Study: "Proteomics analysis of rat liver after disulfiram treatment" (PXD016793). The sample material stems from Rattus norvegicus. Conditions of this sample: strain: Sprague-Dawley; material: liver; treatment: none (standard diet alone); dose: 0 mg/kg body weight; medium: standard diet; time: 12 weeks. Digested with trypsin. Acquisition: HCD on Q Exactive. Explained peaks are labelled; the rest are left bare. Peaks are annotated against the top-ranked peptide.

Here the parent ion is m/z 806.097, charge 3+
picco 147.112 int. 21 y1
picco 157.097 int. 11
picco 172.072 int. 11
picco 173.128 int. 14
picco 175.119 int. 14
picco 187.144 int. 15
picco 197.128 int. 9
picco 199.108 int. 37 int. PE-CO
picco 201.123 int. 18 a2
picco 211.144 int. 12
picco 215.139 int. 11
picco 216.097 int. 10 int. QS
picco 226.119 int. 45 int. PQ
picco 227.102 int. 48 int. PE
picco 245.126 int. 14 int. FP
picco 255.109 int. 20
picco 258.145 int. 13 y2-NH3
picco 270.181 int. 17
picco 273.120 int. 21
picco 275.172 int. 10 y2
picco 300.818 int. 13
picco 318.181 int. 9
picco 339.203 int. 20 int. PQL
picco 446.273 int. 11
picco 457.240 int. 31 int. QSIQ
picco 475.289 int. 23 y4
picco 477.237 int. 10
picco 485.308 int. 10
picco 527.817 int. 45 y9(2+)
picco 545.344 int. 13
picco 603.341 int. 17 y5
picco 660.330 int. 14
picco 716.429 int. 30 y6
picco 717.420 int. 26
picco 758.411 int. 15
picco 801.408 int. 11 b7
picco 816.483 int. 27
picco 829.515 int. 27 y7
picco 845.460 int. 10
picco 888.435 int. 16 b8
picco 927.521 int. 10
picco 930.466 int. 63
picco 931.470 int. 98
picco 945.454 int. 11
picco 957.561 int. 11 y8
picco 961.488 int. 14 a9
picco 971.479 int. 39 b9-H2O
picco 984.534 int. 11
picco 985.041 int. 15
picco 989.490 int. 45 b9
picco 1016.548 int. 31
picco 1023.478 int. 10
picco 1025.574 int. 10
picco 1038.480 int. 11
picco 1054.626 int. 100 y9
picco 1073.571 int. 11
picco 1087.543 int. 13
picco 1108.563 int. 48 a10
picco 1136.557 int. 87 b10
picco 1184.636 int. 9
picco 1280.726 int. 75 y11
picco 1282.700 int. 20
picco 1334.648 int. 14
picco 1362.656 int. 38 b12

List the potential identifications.
LDRDISTSTFPEPQLLQSIQK, probability 99%

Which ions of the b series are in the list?
b7, b8, b9, b10 and b12.

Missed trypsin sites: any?
1, namely after R3.

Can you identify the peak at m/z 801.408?
The peak at m/z 801.408 belongs to b7, i.e. the first 7 residues (LDRDIST), charge 1+.

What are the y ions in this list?
y1, y2, y4, y5, y6, y7, y8, y9 and y11.